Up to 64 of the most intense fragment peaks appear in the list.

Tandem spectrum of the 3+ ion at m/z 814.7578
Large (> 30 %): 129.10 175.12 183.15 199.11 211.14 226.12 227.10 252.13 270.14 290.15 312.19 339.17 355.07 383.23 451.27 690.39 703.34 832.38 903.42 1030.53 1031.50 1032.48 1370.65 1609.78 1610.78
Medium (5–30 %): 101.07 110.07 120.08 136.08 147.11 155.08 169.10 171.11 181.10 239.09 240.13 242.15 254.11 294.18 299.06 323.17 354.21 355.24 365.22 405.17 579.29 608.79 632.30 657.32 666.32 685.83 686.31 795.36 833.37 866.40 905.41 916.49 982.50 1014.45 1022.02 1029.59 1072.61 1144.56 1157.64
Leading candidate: LPTAPPQKPAAPEIQAEANIDDR, probability 99%
PTMs: none; Mass error: -1.4 ppm; Source protein: G patch domain-containing protein 1 homolog (CG8833, Q9VUA0); Protein positions: 832-854; Organism: Drosophila melanogaster; Precursor neutral mass: 2441.252 Da; Residues the ladder does not order: L1-P2, P5-K8, P9-A11, P12-E13, I14-Q15, N19-I20
Fragment annotation:
  1030.53 y19++
  903.42 y8+
  175.12 y1+
  451.27 int PPQK
  290.15 y2+
  703.34 y6+
  227.10 int PE
  832.38 y7+
  383.23 b4+
  270.14 int PTA
  252.13 int PTA-H2O
  199.11 int PT
  1610.78 y15+ M+1
  211.14 b2+
  312.19 b3+
  1609.78 y15+
  226.12 int PQ
  183.15 a2+
  1370.65 y12+
  101.07 immonium Q
  632.30 y5+
  1144.56 y10+
  1014.45 y9-NH3+
  365.22 b4-H2O+
  294.18 b3-H2O+
  240.13 int PAA
  181.10 int PT-H2O
  355.24 a4+
  169.10 int AP
  171.11 int PT-CO
  1072.61 b11+
  323.17 int PPQ
  354.21 int PQK
  686.31 y6-NH3+
  242.15 int IQ
  685.83 y12++
  405.17 y3+
  1022.02 y19-NH3++

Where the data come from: Source species: Drosophila melanogaster. Cleavage enzyme: trypsin. Run on Q Exactive, fragmented with HCD.